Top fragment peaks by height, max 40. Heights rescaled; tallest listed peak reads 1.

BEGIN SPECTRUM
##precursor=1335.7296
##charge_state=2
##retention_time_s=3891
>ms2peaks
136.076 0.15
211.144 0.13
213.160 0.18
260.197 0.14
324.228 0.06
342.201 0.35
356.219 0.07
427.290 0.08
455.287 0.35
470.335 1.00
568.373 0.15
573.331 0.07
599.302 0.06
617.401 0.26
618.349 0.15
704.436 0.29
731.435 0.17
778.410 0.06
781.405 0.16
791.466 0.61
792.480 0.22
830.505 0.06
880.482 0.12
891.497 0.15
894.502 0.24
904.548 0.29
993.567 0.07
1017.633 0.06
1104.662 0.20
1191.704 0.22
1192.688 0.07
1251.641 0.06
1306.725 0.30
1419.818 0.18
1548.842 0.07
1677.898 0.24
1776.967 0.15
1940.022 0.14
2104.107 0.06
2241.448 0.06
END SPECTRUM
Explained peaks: y2 = 260.197; y4 = 470.335; y5 = 617.401; y6 = 704.436; y7 = 791.466; y8 = 904.548; y9 = 1017.633; y10 = 1104.662; y11 = 1191.704; y12 = 1306.725; y13 = 1419.818; y14 = 1548.842; y15 = 1677.898; y16 = 1776.967; y17 = 1940.022; b2 = 213.160; b3 = 342.201; b4 = 455.287; b5 = 568.373; b6 = 731.435; b7 = 894.502; b8 = 993.567; b10 = 1251.641; y16-NH3^2 = 880.482; a4 = 427.290; PL internal = 211.144; PLL internal = 324.228; ELL internal = 356.219; immonium Y = 136.076
Sequence: LVELLYYVEELDSSLISSFPLLK (confidence 0.99)
Modifications: none; Elemental formula: C127H200N24O38; Error: -0.3 ppm; Precursor neutral mass: 2669.445 Da; Order not fixed by the main ion series: L1-V2, P20-L21, L22-K23

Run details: In terms of species, the sample is from Homo sapiens. MS2 fragmentation method: HCD.